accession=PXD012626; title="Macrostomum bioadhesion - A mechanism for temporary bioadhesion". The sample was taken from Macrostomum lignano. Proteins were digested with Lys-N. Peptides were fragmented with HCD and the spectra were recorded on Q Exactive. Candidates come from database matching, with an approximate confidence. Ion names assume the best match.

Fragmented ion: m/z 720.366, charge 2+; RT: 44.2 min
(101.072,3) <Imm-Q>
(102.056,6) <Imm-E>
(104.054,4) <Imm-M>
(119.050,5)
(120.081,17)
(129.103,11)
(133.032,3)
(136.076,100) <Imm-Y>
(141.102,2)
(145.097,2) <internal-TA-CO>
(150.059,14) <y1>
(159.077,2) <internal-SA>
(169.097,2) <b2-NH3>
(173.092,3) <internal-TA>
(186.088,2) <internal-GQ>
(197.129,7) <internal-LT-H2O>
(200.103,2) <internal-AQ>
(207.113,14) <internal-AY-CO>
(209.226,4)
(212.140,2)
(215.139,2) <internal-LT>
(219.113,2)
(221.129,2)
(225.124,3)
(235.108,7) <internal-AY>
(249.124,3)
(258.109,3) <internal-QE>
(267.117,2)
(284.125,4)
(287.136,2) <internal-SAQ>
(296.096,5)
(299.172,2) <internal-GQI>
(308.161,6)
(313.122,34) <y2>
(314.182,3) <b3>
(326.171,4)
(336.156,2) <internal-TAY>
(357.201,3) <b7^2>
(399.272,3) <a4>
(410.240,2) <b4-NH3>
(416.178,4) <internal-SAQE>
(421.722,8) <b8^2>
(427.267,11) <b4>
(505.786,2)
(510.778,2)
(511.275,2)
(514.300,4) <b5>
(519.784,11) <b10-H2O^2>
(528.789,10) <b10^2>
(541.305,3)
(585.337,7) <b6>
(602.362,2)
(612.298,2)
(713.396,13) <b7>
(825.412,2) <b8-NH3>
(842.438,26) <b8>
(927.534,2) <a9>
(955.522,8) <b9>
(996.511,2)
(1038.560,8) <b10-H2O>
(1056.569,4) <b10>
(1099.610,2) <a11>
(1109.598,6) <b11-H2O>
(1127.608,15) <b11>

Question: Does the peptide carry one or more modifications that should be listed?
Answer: No modifications to list.

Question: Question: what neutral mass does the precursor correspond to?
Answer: 1438.717 Da. Working: subtract the proton mass 1.00728 from the m/z, then multiply by 2.

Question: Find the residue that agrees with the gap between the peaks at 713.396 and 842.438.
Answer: They sit 129.042 apart, and that matches glutamate (E) (residue mass 129.043).

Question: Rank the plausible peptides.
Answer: KGQISAQELTAYM
How sure: 0.99

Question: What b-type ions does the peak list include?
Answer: b3, b4, b5, b6, b7, b8, b9, b10 and b11.

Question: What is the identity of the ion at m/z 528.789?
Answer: m/z 528.789 is due to b10^2, that is, the first 10 residues (KGQISAQELT), charge 2+.

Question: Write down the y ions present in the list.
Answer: y1 and y2.